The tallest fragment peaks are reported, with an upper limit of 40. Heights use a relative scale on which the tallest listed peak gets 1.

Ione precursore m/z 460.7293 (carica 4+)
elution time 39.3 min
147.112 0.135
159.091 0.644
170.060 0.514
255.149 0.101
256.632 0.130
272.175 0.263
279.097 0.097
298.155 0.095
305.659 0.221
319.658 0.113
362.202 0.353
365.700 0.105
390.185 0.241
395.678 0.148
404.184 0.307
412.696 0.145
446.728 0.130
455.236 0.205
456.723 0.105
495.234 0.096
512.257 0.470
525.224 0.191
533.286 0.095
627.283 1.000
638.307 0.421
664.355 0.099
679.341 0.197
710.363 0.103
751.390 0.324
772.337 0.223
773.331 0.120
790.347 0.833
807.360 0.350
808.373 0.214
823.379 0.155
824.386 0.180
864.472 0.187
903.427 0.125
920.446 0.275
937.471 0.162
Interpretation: WILHNC(cam)IIYN(deam)GGNHK
Assignment confidence: 0.99
Calculated mass: 1838.8886 Da | Mass error: -0.3 ppm | Matched intensity: 59% | Bonds covered: 8 of 14 | Protein: MYND-type zinc finger-containing chromatin reader ZMYND8 (ZMYND8, Q9ULU4) | Taxon: Homo sapiens
Identified fragments: 147.112 is y1, 455.236 is y4, 512.257 is y5, 256.632 is y5 2+, 627.283 is y6, 790.347 is y7, 395.678 is y7 2+, 903.427 is y8, 664.355 is b5, 824.386 is b6, 412.696 is b6 2+, 937.471 is b7, 495.234 is y5-NH3, 807.360 is b6-NH3, 404.184 is b6-NH3 2+, 920.446 is b7-NH3, 272.175 is a2, 279.097 is int. YN(deam), 525.224 is int. LHNC(cam), 159.091 is Imm-W

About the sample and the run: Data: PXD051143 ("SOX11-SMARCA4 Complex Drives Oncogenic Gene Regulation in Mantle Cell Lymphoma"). Organism(s): Homo sapiens. Sample details: strain: JVM2; material: nuclear protein extract; genotype: BioID2-SOX11 fusion; treatment: doxycycline 0.1 ug/mL and biotin 50 uM; time: 24 h; extract: streptavidin pull-down of biotinylated proteins. The digestion used trypsin. Spectra were acquired by HCD fragmentation; the instrument was Orbitrap Fusion Lumos.